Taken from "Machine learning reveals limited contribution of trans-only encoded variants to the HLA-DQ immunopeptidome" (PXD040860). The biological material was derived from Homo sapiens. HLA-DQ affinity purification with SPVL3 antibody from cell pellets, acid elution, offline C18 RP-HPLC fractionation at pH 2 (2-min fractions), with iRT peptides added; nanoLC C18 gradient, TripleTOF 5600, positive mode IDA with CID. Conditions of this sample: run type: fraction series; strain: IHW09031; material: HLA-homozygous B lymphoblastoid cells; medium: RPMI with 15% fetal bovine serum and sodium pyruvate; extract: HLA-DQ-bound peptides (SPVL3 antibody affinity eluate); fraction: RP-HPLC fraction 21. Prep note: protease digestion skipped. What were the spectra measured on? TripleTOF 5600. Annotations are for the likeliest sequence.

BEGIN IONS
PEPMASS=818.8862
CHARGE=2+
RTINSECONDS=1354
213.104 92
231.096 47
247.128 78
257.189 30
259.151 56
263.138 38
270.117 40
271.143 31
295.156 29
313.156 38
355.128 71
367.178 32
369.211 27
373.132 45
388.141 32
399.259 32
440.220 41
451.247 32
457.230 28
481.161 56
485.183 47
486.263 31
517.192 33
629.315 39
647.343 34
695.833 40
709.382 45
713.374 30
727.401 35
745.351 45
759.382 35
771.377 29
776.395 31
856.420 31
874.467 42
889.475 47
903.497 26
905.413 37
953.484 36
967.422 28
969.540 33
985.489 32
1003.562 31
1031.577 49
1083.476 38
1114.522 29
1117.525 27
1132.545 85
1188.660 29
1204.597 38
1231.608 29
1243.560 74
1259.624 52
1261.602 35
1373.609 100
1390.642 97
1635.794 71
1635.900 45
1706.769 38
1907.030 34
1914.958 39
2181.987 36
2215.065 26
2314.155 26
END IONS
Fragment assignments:
ion	m/z
y2	247.13
b3	373.13
b6	727.40
b7	874.47
b9	1132.55
b10	1261.60
b11	1390.64
b11(2+)	695.83
b12(2+)	745.35
b3-H2O	355.13
b6-H2O	709.38
b8-H2O	985.49
b9-H2O	1114.52
b10-H2O	1243.56
b11-NH3	1373.61
a2	231.10
EEE internal	388.14
ID: EENIKIFEEEEVE (prob. 99%)
Explained intensity: 35%; Cleavages seen: 7 of 12; Taxon: Homo sapiens; Residues whose order the peaks leave open: E1-N3, I4-I6